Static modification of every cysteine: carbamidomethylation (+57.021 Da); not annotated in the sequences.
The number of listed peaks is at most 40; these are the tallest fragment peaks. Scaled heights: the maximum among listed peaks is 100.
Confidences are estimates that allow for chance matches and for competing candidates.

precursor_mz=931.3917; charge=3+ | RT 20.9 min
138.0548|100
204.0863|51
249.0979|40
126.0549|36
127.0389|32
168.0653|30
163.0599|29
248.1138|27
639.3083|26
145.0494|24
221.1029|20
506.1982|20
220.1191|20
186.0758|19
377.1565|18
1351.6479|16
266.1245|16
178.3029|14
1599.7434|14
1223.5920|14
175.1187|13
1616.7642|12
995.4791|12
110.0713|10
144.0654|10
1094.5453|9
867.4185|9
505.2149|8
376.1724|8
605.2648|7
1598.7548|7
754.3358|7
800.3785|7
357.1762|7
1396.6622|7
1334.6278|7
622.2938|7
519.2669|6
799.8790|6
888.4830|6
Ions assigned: no assignments
Match: no reliable match
Precursor neutral mass: 2791.153 Da

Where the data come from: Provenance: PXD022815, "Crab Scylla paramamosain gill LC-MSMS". Sample origin: Scylla paramamosain. Protein cleavage by trypsin. For these measurements the instrument was Orbitrap Fusion Lumos and fragmentation was done by HCD.